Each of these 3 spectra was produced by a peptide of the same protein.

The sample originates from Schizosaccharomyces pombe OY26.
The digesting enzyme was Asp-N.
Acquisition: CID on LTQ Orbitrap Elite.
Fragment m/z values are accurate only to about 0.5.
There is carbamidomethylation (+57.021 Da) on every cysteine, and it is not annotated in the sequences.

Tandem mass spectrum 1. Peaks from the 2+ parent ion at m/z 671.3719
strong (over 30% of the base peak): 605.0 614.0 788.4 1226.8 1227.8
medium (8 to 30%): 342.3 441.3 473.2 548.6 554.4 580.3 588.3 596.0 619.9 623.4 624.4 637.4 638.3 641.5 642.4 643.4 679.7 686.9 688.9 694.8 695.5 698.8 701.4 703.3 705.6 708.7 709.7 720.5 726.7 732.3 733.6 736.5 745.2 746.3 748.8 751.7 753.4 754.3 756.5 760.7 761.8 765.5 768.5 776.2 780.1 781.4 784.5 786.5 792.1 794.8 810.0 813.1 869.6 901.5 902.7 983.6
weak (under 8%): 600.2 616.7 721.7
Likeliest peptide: DILVLSIDNSRP
Certainty: 0.99
Could also be: n/a
Peak assignments: 1226.8 = y11+, 605.0 = y11-H2O++ or b11-H2O++, 1227.8 = y11+ M+1, 614.0 = y11++ or b11++, 788.4 = y7+, 901.5 = y8+, 588.3 = y5+, 441.3 = b4+, 701.4 = y6+, 342.3 = b3+, 641.5 = b6+, 554.4 = b5+, 902.7 = y8+ M+1, 736.5 = b7-H2O+, 473.2 = y4+, 623.4 = b6-H2O+, 642.4 = b6+ M+1, 869.6 = b8+, 983.6 = b9+

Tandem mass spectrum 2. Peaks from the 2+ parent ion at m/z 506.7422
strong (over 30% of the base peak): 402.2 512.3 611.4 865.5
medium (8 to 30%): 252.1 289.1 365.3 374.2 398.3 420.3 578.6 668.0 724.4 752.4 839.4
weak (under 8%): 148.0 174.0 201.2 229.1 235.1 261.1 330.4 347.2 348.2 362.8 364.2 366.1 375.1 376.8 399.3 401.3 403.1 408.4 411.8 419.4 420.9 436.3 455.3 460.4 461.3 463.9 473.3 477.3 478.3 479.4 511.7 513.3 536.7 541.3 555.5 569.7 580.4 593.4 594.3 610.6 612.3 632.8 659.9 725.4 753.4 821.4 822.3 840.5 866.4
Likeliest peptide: (+42.01)-MDLVNHLE
Certainty: 0.99
Could also be: n/a
Peak assignments: 402.2 = b3+, 611.4 = y5+, 865.5 = b7+, 512.3 = y4+, 839.4 = y7+, 420.3 = y7++, 374.2 = a3+, 752.4 = b6+, 398.3 = y3+, 724.4 = y6+, 289.1 = b2+, 612.3 = y5+ M+1, 403.1 = b3+ M+1, 866.4 = b7+ M+1, 174.0 = b1+, 513.3 = y4+ M+1, 148.0 = y1+, 473.3 = a4+, 840.5 = y7+ M+1, 594.3 = y5-NH3+, 753.4 = b6+ M+1, 362.8 = y6++, 725.4 = y6+ M+1, 821.4 = y7-H2O+, 593.4 = y5-H2O+, 399.3 = y3+ M+1

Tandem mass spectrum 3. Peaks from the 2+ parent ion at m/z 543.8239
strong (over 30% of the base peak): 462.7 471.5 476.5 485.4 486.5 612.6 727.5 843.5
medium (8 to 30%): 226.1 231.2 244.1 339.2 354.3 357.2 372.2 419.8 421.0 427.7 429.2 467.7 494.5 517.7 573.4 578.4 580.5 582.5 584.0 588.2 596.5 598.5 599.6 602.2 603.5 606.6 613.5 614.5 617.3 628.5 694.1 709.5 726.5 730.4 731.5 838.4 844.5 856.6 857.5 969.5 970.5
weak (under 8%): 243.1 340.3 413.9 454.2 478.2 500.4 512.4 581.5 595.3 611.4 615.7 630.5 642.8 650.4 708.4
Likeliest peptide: DKLKIEELV
Certainty: 0.99
Could also be: n/a
Peak assignments: 485.4 = b4+ or b8++, 843.5 = y7+, 727.5 = b6+, 730.4 = y6+, 856.6 = b7+, 602.2 = y5+, 969.5 = b8+, 226.1 = b2-H2O+, 339.2 = b3-H2O+, 598.5 = b5+, 844.5 = y7+ M+1, 357.2 = b3+, 244.1 = b2+, 838.4 = b7-H2O+, 231.2 = y2+, 709.5 = b6-H2O+, 857.5 = b7+ M+1, 970.5 = b8+ M+1, 731.5 = y6+ M+1, 243.1 = b4++

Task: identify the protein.
ATP phosphoribosyltransferase (his1, P40373).

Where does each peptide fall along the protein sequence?
MDLVNHLE (1-8), DKLKIEELV (90-98), DILVLSIDNSRP (299-310).

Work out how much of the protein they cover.
Coverage: 29 of 310 residues, 9%.